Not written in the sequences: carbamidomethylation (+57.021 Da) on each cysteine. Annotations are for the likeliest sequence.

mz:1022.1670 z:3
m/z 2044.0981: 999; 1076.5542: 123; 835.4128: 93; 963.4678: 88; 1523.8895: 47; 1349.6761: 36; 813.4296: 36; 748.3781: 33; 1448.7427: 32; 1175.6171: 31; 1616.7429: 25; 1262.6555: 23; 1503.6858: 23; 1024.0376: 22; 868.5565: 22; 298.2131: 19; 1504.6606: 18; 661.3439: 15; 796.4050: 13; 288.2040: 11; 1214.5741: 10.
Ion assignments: y2 +LR 288.2040, y5 +NCV 661.3439, y6 +S 748.3781, y7 +S 835.4128, y8 +Q 963.4678, y9 +L 1076.5542, y10 +V 1175.6171, y11 +S 1262.6555, y12 +S 1349.6761, y13 +V 1448.7427, b3 +ALL 298.2131, b8 813.4296, b12 1214.5741, b15 +CEI 1616.7429, b8-17 796.4050
ID: ALLAGCNLSAQDCEIVSSVLQSSNCVLR (50%); or ALLAGCNISAQDCEIVSSVLQSSNCVLR (50%)
These differ only by I and L, which have the same mass.
Observed mass: 3063.479 Da

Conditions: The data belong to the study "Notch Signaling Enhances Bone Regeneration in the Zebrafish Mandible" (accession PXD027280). Organism of origin: Danio rerio. Protein cleavage by trypsin. Instrument used: Q Exactive HF. The software merged each recognised isotope cluster into one peak at charge 1.